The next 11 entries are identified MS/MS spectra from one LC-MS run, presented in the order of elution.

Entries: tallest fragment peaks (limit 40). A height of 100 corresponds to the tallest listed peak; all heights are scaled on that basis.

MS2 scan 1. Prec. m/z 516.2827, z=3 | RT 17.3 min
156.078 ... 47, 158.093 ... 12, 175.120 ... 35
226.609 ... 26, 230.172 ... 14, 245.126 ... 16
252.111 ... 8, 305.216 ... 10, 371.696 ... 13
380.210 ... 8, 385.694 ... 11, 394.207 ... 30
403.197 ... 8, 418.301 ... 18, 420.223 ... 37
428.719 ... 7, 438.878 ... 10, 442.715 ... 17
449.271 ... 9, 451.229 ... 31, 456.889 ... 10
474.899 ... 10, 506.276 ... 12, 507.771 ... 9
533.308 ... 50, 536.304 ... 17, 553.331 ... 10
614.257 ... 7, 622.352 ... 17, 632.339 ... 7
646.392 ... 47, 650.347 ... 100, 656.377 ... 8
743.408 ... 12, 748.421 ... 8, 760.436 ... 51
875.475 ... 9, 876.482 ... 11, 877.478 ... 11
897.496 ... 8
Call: [TMTpro]-GSSNHNLLSASR (secure, 99%)
Modified residues: a TMTpro tag on the N-terminus
Mass error: +5.1 ppm
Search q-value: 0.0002
Measured neutral mass: 1545.826 Da
Fragment annotation:
156.078 ... 47 = unassigned, 158.093 ... 12 = y1-NH3, 175.120 ... 35 = y1
226.609 ... 26 = unassigned, 230.172 ... 14 = unassigned, 245.126 ... 16 = y2-NH3
252.111 ... 8 = internal NH, 305.216 ... 10 = intact tag, 371.696 ... 13 = unassigned
380.210 ... 8 = unassigned, 385.694 ... 11 = b5-NH3^2, 394.207 ... 30 = b5^2
403.197 ... 8 = y4-NH3, 418.301 ... 18 = unassigned, 420.223 ... 37 = y4
428.719 ... 7 = unassigned, 438.878 ... 10 = unassigned, 442.715 ... 17 = b6-NH3^2
449.271 ... 9 = b2, 451.229 ... 31 = b6^2, 456.889 ... 10 = unassigned
474.899 ... 10 = unassigned, 506.276 ... 12 = y9^2, 507.771 ... 9 = b7^2
533.308 ... 50 = y5, 536.304 ... 17 = b3, 553.331 ... 10 = unassigned
614.257 ... 7 = unassigned, 622.352 ... 17 = a4, 632.339 ... 7 = b4-H2O
646.392 ... 47 = y6, 650.347 ... 100 = b4, 656.377 ... 8 = unassigned
743.408 ... 12 = y7-NH3, 748.421 ... 8 = unassigned, 760.436 ... 51 = y7
875.475 ... 9 = unassigned, 876.482 ... 11 = unassigned, 877.478 ... 11 = unassigned
897.496 ... 8 = y8

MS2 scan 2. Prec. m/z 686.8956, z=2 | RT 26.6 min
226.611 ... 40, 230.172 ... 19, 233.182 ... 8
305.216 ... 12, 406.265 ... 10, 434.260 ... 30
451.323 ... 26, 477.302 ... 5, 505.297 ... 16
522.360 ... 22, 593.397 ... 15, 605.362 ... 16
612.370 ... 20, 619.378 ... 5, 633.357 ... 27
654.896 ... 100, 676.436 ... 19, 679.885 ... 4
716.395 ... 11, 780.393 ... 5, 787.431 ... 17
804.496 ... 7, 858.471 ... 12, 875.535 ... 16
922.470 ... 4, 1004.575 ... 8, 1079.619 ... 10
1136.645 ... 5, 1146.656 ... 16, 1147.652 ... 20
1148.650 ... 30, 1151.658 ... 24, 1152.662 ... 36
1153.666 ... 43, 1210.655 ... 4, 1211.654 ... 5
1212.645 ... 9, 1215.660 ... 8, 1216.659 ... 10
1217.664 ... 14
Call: [TMTpro]-EAQM[Oxidation]AAK[TMTpro] (secure, 99%)
Modified residues: a TMTpro tag on the N-terminus, oxidation on M4 and a TMTpro tag on K7
Mass error: +6.5 ppm
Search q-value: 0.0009
Measured neutral mass: 1371.777 Da
Fragment annotation:
226.611 ... 40 = unassigned, 230.172 ... 19 = unassigned, 233.182 ... 8 = unassigned
305.216 ... 12 = intact tag, 406.265 ... 10 = a1, 434.260 ... 30 = b1
451.323 ... 26 = y1, 477.302 ... 5 = a2, 505.297 ... 16 = b2
522.360 ... 22 = y2, 593.397 ... 15 = y3, 605.362 ... 16 = a3
612.370 ... 20 = unassigned, 619.378 ... 5 = unassigned, 633.357 ... 27 = b3
654.896 ... 100 = precursor-CH4SO^2, 676.436 ... 19 = y4-CH4SO, 679.885 ... 4 = unassigned
716.395 ... 11 = b4-CH4SO, 780.393 ... 5 = b4, 787.431 ... 17 = b5-CH4SO
804.496 ... 7 = y5-CH4SO, 858.471 ... 12 = b6-CH4SO, 875.535 ... 16 = y6-CH4SO
922.470 ... 4 = b6, 1004.575 ... 8 = unassigned, 1079.619 ... 10 = unassigned
1136.645 ... 5 = unassigned, 1146.656 ... 16 = unassigned, 1147.652 ... 20 = unassigned
1148.650 ... 30 = unassigned, 1151.658 ... 24 = unassigned, 1152.662 ... 36 = unassigned
1153.666 ... 43 = unassigned, 1210.655 ... 4 = unassigned, 1211.654 ... 5 = unassigned
1212.645 ... 9 = unassigned, 1215.660 ... 8 = unassigned, 1216.659 ... 10 = unassigned
1217.664 ... 14 = unassigned

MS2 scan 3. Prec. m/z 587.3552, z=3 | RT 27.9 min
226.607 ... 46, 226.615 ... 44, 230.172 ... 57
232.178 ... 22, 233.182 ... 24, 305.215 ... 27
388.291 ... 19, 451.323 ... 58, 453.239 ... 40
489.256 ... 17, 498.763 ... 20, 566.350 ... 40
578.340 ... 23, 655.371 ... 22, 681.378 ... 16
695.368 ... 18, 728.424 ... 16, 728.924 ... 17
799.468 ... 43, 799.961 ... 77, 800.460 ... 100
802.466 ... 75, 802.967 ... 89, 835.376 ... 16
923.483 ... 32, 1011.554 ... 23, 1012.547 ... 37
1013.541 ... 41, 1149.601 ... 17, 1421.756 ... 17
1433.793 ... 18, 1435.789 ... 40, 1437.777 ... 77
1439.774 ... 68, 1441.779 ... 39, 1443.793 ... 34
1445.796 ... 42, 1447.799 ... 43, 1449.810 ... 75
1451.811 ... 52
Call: [Acetyl]-GDK[TMTpro]K[TMTpro]DDK[TMTpro] (probable, 90%)
Modified residues: acetylation on the N-terminus, a TMTpro tag on K3, a TMTpro tag on K4 and a TMTpro tag on K7
Mass error: +8.0 ppm
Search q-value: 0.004
Measured neutral mass: 1759.044 Da
Fragment annotation:
226.607 ... 46 = unassigned, 226.615 ... 44 = unassigned, 230.172 ... 57 = unassigned
232.178 ... 22 = unassigned, 233.182 ... 24 = unassigned, 305.215 ... 27 = intact tag
388.291 ... 19 = unassigned, 451.323 ... 58 = y1, 453.239 ... 40 = unassigned
489.256 ... 17 = unassigned, 498.763 ... 20 = unassigned, 566.350 ... 40 = y2
578.340 ... 23 = unassigned, 655.371 ... 22 = b6^2, 681.378 ... 16 = y3
695.368 ... 18 = unassigned, 728.424 ... 16 = unassigned, 728.924 ... 17 = unassigned
799.468 ... 43 = unassigned, 799.961 ... 77 = unassigned, 800.460 ... 100 = unassigned
802.466 ... 75 = unassigned, 802.967 ... 89 = unassigned, 835.376 ... 16 = unassigned
923.483 ... 32 = unassigned, 1011.554 ... 23 = unassigned, 1012.547 ... 37 = unassigned
1013.541 ... 41 = unassigned, 1149.601 ... 17 = unassigned, 1421.756 ... 17 = unassigned
1433.793 ... 18 = unassigned, 1435.789 ... 40 = unassigned, 1437.777 ... 77 = unassigned
1439.774 ... 68 = unassigned, 1441.779 ... 39 = unassigned, 1443.793 ... 34 = unassigned
1445.796 ... 42 = unassigned, 1447.799 ... 43 = unassigned, 1449.810 ... 75 = unassigned
1451.811 ... 52 = unassigned

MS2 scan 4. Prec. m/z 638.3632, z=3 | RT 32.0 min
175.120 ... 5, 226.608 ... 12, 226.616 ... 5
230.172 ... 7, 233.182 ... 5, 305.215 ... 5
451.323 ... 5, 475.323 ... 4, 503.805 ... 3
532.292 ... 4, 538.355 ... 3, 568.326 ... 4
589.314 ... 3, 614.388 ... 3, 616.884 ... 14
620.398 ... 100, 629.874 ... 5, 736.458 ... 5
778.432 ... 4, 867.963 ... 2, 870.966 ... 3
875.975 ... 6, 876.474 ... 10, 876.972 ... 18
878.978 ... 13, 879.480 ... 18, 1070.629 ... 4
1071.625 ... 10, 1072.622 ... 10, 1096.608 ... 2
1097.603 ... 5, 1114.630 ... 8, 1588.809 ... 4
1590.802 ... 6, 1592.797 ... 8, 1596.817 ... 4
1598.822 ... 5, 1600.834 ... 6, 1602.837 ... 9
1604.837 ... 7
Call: [TMTpro]-SSLGEERNPTSK[TMTpro] (probable, 90%)
Modified residues: a TMTpro tag on the N-terminus and a TMTpro tag on K12
Mass error: +8.7 ppm
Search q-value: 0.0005
Measured neutral mass: 1912.068 Da
Fragment annotation:
175.120 ... 5 = unassigned, 226.608 ... 12 = unassigned, 226.616 ... 5 = unassigned
230.172 ... 7 = unassigned, 233.182 ... 5 = unassigned, 305.215 ... 5 = intact tag
451.323 ... 5 = y1, 475.323 ... 4 = unassigned, 503.805 ... 3 = y6^2
532.292 ... 4 = b7^2, 538.355 ... 3 = y2, 568.326 ... 4 = y7^2
589.314 ... 3 = b8^2, 614.388 ... 3 = unassigned, 616.884 ... 14 = unassigned
620.398 ... 100 = unassigned, 629.874 ... 5 = unassigned, 736.458 ... 5 = y4
778.432 ... 4 = b5, 867.963 ... 2 = unassigned, 870.966 ... 3 = unassigned
875.975 ... 6 = unassigned, 876.474 ... 10 = unassigned, 876.972 ... 18 = unassigned
878.978 ... 13 = unassigned, 879.480 ... 18 = unassigned, 1070.629 ... 4 = unassigned
1071.625 ... 10 = unassigned, 1072.622 ... 10 = unassigned, 1096.608 ... 2 = unassigned
1097.603 ... 5 = unassigned, 1114.630 ... 8 = unassigned, 1588.809 ... 4 = unassigned
1590.802 ... 6 = unassigned, 1592.797 ... 8 = unassigned, 1596.817 ... 4 = unassigned
1598.822 ... 5 = unassigned, 1600.834 ... 6 = unassigned, 1602.837 ... 9 = unassigned
1604.837 ... 7 = unassigned

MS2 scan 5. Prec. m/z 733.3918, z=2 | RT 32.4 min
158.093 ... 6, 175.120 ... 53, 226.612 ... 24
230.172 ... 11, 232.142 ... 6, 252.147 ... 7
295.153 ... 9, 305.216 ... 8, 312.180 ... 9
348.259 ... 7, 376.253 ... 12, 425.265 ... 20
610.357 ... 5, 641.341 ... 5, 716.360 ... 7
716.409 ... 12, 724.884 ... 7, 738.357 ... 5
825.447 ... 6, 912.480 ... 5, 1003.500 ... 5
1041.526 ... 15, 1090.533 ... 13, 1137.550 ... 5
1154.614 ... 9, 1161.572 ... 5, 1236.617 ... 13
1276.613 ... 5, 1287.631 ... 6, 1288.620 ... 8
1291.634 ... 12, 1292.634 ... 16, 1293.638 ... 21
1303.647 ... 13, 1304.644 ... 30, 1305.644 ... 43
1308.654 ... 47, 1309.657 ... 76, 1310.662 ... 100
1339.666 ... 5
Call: [TMTpro]-ASFTNSELHR (secure, 99%)
Modified residues: a TMTpro tag on the N-terminus
Mass error: +3.0 ppm
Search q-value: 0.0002
Measured neutral mass: 1464.769 Da
Fragment annotation:
158.093 ... 6 = y1-NH3, 175.120 ... 53 = y1, 226.612 ... 24 = unassigned
230.172 ... 11 = unassigned, 232.142 ... 6 = unassigned, 252.147 ... 7 = unassigned
295.153 ... 9 = y2-NH3, 305.216 ... 8 = intact tag, 312.180 ... 9 = y2
348.259 ... 7 = a1, 376.253 ... 12 = b1, 425.265 ... 20 = y3
610.357 ... 5 = b3, 641.341 ... 5 = y5, 716.360 ... 7 = unassigned
716.409 ... 12 = unassigned, 724.884 ... 7 = precursor-NH3^2, 738.357 ... 5 = y6-NH3
825.447 ... 6 = b5, 912.480 ... 5 = b6, 1003.500 ... 5 = y8
1041.526 ... 15 = b7, 1090.533 ... 13 = y9, 1137.550 ... 5 = unassigned
1154.614 ... 9 = b8, 1161.572 ... 5 = unassigned, 1236.617 ... 13 = unassigned
1276.613 ... 5 = unassigned, 1287.631 ... 6 = unassigned, 1288.620 ... 8 = unassigned
1291.634 ... 12 = unassigned, 1292.634 ... 16 = unassigned, 1293.638 ... 21 = unassigned
1303.647 ... 13 = unassigned, 1304.644 ... 30 = unassigned, 1305.644 ... 43 = unassigned
1308.654 ... 47 = unassigned, 1309.657 ... 76 = unassigned, 1310.662 ... 100 = unassigned
1339.666 ... 5 = unassigned

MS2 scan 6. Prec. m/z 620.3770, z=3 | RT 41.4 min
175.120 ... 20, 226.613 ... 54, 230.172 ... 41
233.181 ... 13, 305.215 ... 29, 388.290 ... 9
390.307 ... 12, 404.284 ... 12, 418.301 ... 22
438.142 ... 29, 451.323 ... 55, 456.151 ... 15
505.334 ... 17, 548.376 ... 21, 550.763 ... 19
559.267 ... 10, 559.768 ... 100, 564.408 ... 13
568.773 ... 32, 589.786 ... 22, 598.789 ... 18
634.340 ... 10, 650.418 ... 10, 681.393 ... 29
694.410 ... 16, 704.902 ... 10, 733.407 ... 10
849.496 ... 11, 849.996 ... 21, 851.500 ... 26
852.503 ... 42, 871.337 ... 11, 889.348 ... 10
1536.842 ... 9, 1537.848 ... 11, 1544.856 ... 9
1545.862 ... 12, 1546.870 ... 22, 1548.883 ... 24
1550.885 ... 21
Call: [TMTpro]-AEEVK[TMTpro]QDK[TMTpro] (probable, 90%)
Modified residues: a TMTpro tag on the N-terminus, a TMTpro tag on K5 and a TMTpro tag on K8
Mass error: +5.9 ppm
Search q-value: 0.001
Measured neutral mass: 1858.109 Da
Fragment annotation:
175.120 ... 20 = unassigned, 226.613 ... 54 = unassigned, 230.172 ... 41 = unassigned
233.181 ... 13 = unassigned, 305.215 ... 29 = intact tag, 388.290 ... 9 = unassigned
390.307 ... 12 = unassigned, 404.284 ... 12 = unassigned, 418.301 ... 22 = unassigned
438.142 ... 29 = unassigned, 451.323 ... 55 = y1, 456.151 ... 15 = unassigned
505.334 ... 17 = unassigned, 548.376 ... 21 = unassigned, 550.763 ... 19 = unassigned
559.267 ... 10 = unassigned, 559.768 ... 100 = unassigned, 564.408 ... 13 = unassigned
568.773 ... 32 = unassigned, 589.786 ... 22 = unassigned, 598.789 ... 18 = unassigned
634.340 ... 10 = b3, 650.418 ... 10 = unassigned, 681.393 ... 29 = unassigned
694.410 ... 16 = y3, 704.902 ... 10 = b7^2, 733.407 ... 10 = b4
849.496 ... 11 = unassigned, 849.996 ... 21 = unassigned, 851.500 ... 26 = unassigned
852.503 ... 42 = unassigned, 871.337 ... 11 = unassigned, 889.348 ... 10 = unassigned
1536.842 ... 9 = unassigned, 1537.848 ... 11 = unassigned, 1544.856 ... 9 = unassigned
1545.862 ... 12 = unassigned, 1546.870 ... 22 = unassigned, 1548.883 ... 24 = unassigned
1550.885 ... 21 = unassigned

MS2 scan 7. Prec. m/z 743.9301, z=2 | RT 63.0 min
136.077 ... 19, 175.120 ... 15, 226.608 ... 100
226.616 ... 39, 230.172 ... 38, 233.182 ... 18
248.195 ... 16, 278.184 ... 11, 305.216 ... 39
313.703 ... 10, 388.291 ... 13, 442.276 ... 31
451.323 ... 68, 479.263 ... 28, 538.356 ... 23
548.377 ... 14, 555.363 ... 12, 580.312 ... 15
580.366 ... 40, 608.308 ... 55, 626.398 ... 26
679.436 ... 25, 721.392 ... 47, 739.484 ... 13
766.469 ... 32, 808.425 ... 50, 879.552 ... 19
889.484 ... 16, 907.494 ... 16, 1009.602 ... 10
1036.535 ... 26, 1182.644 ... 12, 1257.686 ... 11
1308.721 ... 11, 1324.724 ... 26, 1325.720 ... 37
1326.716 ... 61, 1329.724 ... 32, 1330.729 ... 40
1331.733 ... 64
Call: [TMTpro]-M[Oxidation]QVEVEK[TMTpro] (probable, 95%)
Modified residues: a TMTpro tag on the N-terminus, oxidation on M1 and a TMTpro tag on K7
Mass error: +6.6 ppm
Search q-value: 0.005
Measured neutral mass: 1485.846 Da
Fragment annotation:
136.077 ... 19 = unassigned, 175.120 ... 15 = unassigned, 226.608 ... 100 = unassigned
226.616 ... 39 = unassigned, 230.172 ... 38 = unassigned, 233.182 ... 18 = unassigned
248.195 ... 16 = unassigned, 278.184 ... 11 = unassigned, 305.216 ... 39 = intact tag
313.703 ... 10 = unassigned, 388.291 ... 13 = unassigned, 442.276 ... 31 = unassigned
451.323 ... 68 = y1, 479.263 ... 28 = unassigned, 538.356 ... 23 = unassigned
548.377 ... 14 = unassigned, 555.363 ... 12 = unassigned, 580.312 ... 15 = b2
580.366 ... 40 = y2, 608.308 ... 55 = unassigned, 626.398 ... 26 = unassigned
679.436 ... 25 = y3, 721.392 ... 47 = unassigned, 739.484 ... 13 = unassigned
766.469 ... 32 = unassigned, 808.425 ... 50 = b4, 879.552 ... 19 = unassigned
889.484 ... 16 = b5-H2O, 907.494 ... 16 = b5, 1009.602 ... 10 = unassigned
1036.535 ... 26 = b6, 1182.644 ... 12 = unassigned, 1257.686 ... 11 = unassigned
1308.721 ... 11 = unassigned, 1324.724 ... 26 = unassigned, 1325.720 ... 37 = unassigned
1326.716 ... 61 = unassigned, 1329.724 ... 32 = unassigned, 1330.729 ... 40 = unassigned
1331.733 ... 64 = unassigned

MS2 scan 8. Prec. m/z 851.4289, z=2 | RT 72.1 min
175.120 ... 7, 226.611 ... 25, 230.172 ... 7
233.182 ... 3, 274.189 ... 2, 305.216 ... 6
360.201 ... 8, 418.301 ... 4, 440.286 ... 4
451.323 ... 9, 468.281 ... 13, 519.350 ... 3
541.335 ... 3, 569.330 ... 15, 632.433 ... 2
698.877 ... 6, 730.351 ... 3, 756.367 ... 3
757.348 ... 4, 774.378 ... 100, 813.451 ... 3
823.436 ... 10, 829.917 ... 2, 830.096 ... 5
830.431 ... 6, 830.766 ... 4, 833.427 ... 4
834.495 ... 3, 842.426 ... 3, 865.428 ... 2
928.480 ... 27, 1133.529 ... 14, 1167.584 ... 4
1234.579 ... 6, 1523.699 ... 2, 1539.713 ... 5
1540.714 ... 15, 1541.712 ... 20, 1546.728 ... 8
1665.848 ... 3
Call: [TMTpro]-YTPFDPTSEGQR (secure, 99%)
Modified residues: a TMTpro tag on the N-terminus
Mass error: +6.0 ppm
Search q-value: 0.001
Measured neutral mass: 1700.843 Da
Fragment annotation:
175.120 ... 7 = y1, 226.611 ... 25 = unassigned, 230.172 ... 7 = unassigned
233.182 ... 3 = unassigned, 274.189 ... 2 = unassigned, 305.216 ... 6 = intact tag
360.201 ... 8 = y3, 418.301 ... 4 = unassigned, 440.286 ... 4 = a1
451.323 ... 9 = unassigned, 468.281 ... 13 = b1, 519.350 ... 3 = unassigned
541.335 ... 3 = a2, 569.330 ... 15 = b2, 632.433 ... 2 = unassigned
698.877 ... 6 = unassigned, 730.351 ... 3 = unassigned, 756.367 ... 3 = y7-H2O
757.348 ... 4 = y7-NH3, 774.378 ... 100 = y7, 813.451 ... 3 = b4
823.436 ... 10 = unassigned, 829.917 ... 2 = unassigned, 830.096 ... 5 = unassigned
830.431 ... 6 = unassigned, 830.766 ... 4 = unassigned, 833.427 ... 4 = unassigned
834.495 ... 3 = unassigned, 842.426 ... 3 = precursor-H2O^2, 865.428 ... 2 = unassigned
928.480 ... 27 = b5, 1133.529 ... 14 = y10, 1167.584 ... 4 = unassigned
1234.579 ... 6 = y11, 1523.699 ... 2 = unassigned, 1539.713 ... 5 = unassigned
1540.714 ... 15 = unassigned, 1541.712 ... 20 = unassigned, 1546.728 ... 8 = unassigned
1665.848 ... 3 = unassigned

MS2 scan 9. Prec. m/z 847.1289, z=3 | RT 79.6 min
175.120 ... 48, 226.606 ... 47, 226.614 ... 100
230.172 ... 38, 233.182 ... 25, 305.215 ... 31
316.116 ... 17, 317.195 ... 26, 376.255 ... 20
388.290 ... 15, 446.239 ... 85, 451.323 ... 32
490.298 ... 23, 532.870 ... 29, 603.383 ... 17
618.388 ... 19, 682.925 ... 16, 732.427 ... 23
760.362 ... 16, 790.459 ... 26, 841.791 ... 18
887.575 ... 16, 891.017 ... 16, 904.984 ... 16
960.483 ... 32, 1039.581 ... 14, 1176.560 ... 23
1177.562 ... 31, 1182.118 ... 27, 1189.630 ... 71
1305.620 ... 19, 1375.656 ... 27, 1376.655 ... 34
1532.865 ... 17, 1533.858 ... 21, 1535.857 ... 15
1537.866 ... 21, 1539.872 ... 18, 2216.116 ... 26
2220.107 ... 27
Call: [TMTpro]-ANLEK[TMTpro]AQSELSGAADEAAR (secure, 99%)
Modified residues: a TMTpro tag on the N-terminus and a TMTpro tag on K5
Mass error: +4.5 ppm
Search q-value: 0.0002
Measured neutral mass: 2538.365 Da
Fragment annotation:
175.120 ... 48 = y1, 226.606 ... 47 = unassigned, 226.614 ... 100 = unassigned
230.172 ... 38 = unassigned, 233.182 ... 25 = unassigned, 305.215 ... 31 = intact tag
316.116 ... 17 = internal ADE, 317.195 ... 26 = y3, 376.255 ... 20 = b1
388.290 ... 15 = unassigned, 446.239 ... 85 = y4, 451.323 ... 32 = unassigned
490.298 ... 23 = b2, 532.870 ... 29 = unassigned, 603.383 ... 17 = b3
618.388 ... 19 = b6^2, 682.925 ... 16 = unassigned, 732.427 ... 23 = b4
760.362 ... 16 = y8, 790.459 ... 26 = b9^2, 841.791 ... 18 = unassigned
887.575 ... 16 = unassigned, 891.017 ... 16 = unassigned, 904.984 ... 16 = unassigned
960.483 ... 32 = y10, 1039.581 ... 14 = unassigned, 1176.560 ... 23 = y12
1177.562 ... 31 = y12 isotope, 1182.118 ... 27 = unassigned, 1189.630 ... 71 = unassigned
1305.620 ... 19 = unassigned, 1375.656 ... 27 = y14, 1376.655 ... 34 = y14 isotope
1532.865 ... 17 = unassigned, 1533.858 ... 21 = unassigned, 1535.857 ... 15 = unassigned
1537.866 ... 21 = unassigned, 1539.872 ... 18 = unassigned, 2216.116 ... 26 = unassigned
2220.107 ... 27 = unassigned

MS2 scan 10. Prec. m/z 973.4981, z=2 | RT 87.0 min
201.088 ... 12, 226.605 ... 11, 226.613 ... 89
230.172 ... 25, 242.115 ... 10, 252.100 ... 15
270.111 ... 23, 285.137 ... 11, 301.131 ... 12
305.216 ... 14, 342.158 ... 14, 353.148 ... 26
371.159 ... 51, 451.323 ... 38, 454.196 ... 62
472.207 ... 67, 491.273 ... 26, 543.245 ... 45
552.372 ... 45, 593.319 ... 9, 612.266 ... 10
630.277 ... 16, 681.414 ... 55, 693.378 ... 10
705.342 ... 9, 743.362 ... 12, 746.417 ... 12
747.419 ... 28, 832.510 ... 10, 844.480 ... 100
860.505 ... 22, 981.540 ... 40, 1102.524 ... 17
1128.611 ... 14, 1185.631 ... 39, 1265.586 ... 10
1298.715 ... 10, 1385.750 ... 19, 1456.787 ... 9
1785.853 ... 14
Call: [Acetyl]-ASSTTASLGFHYETK[TMTpro] (secure, 99%)
Modified residues: acetylation on the N-terminus and a TMTpro tag on K15
Mass error: +3.2 ppm
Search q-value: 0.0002
Measured neutral mass: 1944.982 Da
Fragment annotation:
201.088 ... 12 = b2, 226.605 ... 11 = unassigned, 226.613 ... 89 = unassigned
230.172 ... 25 = unassigned, 242.115 ... 10 = unassigned, 252.100 ... 15 = unassigned
270.111 ... 23 = b3-H2O, 285.137 ... 11 = internal FH, 301.131 ... 12 = internal HY
305.216 ... 14 = intact tag, 342.158 ... 14 = internal GFH, 353.148 ... 26 = unassigned
371.159 ... 51 = b4-H2O, 451.323 ... 38 = y1, 454.196 ... 62 = unassigned
472.207 ... 67 = b5-H2O, 491.273 ... 26 = unassigned, 543.245 ... 45 = b6-H2O
552.372 ... 45 = y2, 593.319 ... 9 = y7^2, 612.266 ... 10 = unassigned
630.277 ... 16 = b7-H2O, 681.414 ... 55 = y3, 693.378 ... 10 = y9^2
705.342 ... 9 = unassigned, 743.362 ... 12 = b8-H2O, 746.417 ... 12 = unassigned
747.419 ... 28 = unassigned, 832.510 ... 10 = unassigned, 844.480 ... 100 = y4
860.505 ... 22 = unassigned, 981.540 ... 40 = y5, 1102.524 ... 17 = b11
1128.611 ... 14 = y6, 1185.631 ... 39 = y7, 1265.586 ... 10 = b12
1298.715 ... 10 = y8, 1385.750 ... 19 = y9, 1456.787 ... 9 = y10
1785.853 ... 14 = unassigned

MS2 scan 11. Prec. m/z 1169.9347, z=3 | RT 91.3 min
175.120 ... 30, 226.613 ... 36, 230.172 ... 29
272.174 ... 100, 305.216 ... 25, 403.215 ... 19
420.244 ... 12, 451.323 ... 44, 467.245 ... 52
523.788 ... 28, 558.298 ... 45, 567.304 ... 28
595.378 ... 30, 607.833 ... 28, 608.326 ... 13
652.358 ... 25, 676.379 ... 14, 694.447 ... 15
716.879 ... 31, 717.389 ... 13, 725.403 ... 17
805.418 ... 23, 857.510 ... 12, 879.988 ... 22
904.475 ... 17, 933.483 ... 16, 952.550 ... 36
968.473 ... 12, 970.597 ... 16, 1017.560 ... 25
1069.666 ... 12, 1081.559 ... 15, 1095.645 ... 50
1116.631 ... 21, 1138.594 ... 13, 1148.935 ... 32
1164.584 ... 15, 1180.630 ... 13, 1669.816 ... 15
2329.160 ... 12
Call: [TMTpro]-SSEM[Oxidation]NVLVPQDDDYREFPIPEQFK[TMTpro] (probable, 90%)
Modified residues: a TMTpro tag on the N-terminus, oxidation on M4 and a TMTpro tag on K24
Mass error: +8.5 ppm
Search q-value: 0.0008
Measured neutral mass: 3506.782 Da
Fragment annotation:
175.120 ... 30 = unassigned, 226.613 ... 36 = unassigned, 230.172 ... 29 = unassigned
272.174 ... 100 = unassigned, 305.216 ... 25 = intact tag, 403.215 ... 19 = unassigned
420.244 ... 12 = unassigned, 451.323 ... 44 = y1, 467.245 ... 52 = unassigned
523.788 ... 28 = unassigned, 558.298 ... 45 = unassigned, 567.304 ... 28 = unassigned
595.378 ... 30 = unassigned, 607.833 ... 28 = unassigned, 608.326 ... 13 = b3
652.358 ... 25 = unassigned, 676.379 ... 14 = unassigned, 694.447 ... 15 = unassigned
716.879 ... 31 = unassigned, 717.389 ... 13 = unassigned, 725.403 ... 17 = unassigned
805.418 ... 23 = unassigned, 857.510 ... 12 = unassigned, 879.988 ... 22 = unassigned
904.475 ... 17 = b6-CH4SO, 933.483 ... 16 = unassigned, 952.550 ... 36 = y5
968.473 ... 12 = b6, 970.597 ... 16 = unassigned, 1017.560 ... 25 = b7-CH4SO
1069.666 ... 12 = unassigned, 1081.559 ... 15 = b7, 1095.645 ... 50 = unassigned
1116.631 ... 21 = b8-CH4SO, 1138.594 ... 13 = unassigned, 1148.935 ... 32 = unassigned
1164.584 ... 15 = y16^2, 1180.630 ... 13 = b8, 1669.816 ... 15 = unassigned
2329.160 ... 12 = unassigned

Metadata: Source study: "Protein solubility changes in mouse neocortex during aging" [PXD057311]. The sample under study is from Mus musculus. The sample: run type: fraction series; material: neocortex; fraction: basic pH fraction 64. Protease used: trypsin. The peptide ions were fragmented by HCD; the mass spectrometer was Orbitrap Exploris 480.